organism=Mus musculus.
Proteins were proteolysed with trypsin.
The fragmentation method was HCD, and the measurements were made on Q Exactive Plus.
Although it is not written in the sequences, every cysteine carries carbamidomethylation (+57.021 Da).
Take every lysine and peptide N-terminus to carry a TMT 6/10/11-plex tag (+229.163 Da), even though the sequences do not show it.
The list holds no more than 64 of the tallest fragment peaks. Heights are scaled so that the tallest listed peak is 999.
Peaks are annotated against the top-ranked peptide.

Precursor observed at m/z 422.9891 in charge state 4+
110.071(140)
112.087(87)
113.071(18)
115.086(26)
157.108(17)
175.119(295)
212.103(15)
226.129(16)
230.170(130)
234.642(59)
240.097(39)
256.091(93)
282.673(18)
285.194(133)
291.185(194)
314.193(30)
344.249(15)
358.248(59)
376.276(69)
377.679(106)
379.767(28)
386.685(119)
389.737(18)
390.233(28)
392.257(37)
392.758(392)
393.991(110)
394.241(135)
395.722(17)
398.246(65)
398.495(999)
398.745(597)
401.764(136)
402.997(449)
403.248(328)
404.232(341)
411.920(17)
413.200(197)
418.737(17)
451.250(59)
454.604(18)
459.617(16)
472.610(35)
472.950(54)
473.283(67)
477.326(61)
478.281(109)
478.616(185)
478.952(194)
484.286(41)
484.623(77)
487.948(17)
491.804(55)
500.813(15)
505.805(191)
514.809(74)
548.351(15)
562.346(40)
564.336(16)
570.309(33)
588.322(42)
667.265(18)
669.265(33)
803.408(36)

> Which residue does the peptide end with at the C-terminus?
That is arginine (R).

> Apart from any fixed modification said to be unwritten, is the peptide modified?
Yes, the peptide is modified: phosphorylation on S3.

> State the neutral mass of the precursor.
1687.927 Da, found by subtracting 1.00728 from the m/z and multiplying the difference by 4.

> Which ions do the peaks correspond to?
| m/z | ion |
|---|---|
| 398.495 | parent-H3PO4++++ |
| 398.745 | parent-H3PO4++++ isotope |
| 392.758 | b3-H3PO4++ |
| 404.232 | y6++ |
| 175.119 | y1 |
| 291.185 | y4++ |
| 505.805 | b5-H3PO4++ |
| 110.071 | imm(H) |
| 230.170 | tag ion |
| 112.087 | imm(R-NH3) |
| 358.248 | b2++ |
| 234.642 | y3++ |
| 451.250 | y3-NH3 |
| 562.346 | b6-H3PO4++ |
| 314.193 | y2-NH3 |
| 282.673 | y4-NH3++ |
| 395.722 | y6-NH3++ |
| 157.108 | y1-H2O |
| 418.737 | parent-NH3++++ |
| 226.129 | y3-NH3++ |
| 564.336 | y4-NH3 |

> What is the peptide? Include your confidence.
  QKS[Phospho]PEIHRR	very high, 99%

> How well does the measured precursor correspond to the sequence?
Calculation gives m/z 422.9895, hence an error of -0.9 ppm.

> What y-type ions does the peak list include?
y1, y3, y4 and y6.